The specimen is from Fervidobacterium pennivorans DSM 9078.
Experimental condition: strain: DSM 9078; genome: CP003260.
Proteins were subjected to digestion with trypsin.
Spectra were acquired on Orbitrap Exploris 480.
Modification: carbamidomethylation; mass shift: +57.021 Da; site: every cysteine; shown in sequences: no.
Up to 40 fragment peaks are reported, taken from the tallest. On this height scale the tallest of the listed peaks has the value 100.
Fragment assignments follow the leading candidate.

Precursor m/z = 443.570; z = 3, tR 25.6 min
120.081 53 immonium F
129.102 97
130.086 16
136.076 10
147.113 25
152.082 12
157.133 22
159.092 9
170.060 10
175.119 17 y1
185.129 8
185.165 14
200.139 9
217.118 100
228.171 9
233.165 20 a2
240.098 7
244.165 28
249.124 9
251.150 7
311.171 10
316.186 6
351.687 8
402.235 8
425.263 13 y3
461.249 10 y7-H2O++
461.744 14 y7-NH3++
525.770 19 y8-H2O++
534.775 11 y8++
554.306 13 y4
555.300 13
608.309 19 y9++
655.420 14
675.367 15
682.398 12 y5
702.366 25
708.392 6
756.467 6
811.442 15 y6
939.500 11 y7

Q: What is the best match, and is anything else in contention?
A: LFEQEKEHLR
How sure: confident, 99%
Could also be: none

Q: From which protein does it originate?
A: Sugar phosphate isomerase/epimerase (Ferpe_1702, H9UE16), residues 47 to 56.

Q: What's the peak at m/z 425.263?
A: At m/z 425.263: y3, corresponding to the last 3 residues (HLR), charge 1+.

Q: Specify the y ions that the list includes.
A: y1, y3, y4, y5, y6, y7, y8 and y9.

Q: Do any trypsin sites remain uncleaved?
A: 1; cleavage was missed after K6.